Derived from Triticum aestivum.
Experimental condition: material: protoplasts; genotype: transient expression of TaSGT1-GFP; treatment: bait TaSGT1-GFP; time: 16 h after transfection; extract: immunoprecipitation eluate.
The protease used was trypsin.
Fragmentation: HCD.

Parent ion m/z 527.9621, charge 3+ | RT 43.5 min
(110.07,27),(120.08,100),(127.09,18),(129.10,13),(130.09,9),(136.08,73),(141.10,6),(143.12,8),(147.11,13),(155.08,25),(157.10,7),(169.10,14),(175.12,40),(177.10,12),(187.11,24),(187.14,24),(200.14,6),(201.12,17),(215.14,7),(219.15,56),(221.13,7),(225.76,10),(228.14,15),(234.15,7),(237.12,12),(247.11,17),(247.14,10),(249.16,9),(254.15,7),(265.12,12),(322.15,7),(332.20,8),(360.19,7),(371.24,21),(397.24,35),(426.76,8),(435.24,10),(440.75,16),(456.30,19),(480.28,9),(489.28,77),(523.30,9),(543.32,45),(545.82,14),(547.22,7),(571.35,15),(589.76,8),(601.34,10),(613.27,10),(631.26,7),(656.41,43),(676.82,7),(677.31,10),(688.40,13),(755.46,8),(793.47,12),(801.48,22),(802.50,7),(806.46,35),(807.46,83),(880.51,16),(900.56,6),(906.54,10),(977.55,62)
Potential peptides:
#1 GGIYTLPSHLSPLAR (0.99)
Elemental formula: C72H116N20O20 | Calculated monoisotopic mass: 1580.8675 Da | Error: -1.9 ppm | Explained intensity: 41% | Backbone bonds with an ion: 9 of 14 | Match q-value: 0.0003 | Precursor neutral mass: 1580.864 Da
Marked peaks: y(1) at 175.12 | y(4) at 456.30 | y(5) at 543.32 | y(6) at 656.41 | y(7) at 793.47 | y(7)^2 at 397.24 | y(8) at 880.51 | y(8)^2 at 440.75 | y(9) at 977.55 | y(9)^2 at 489.28 | y(10)^2 at 545.82 | b(3) at 228.14 | y(9)-H2O^2 at 480.28 | a(3) at 200.14 | internal PSH at 322.15 | internal LPSH at 435.24 | immonium H at 110.07 | immonium Y at 136.08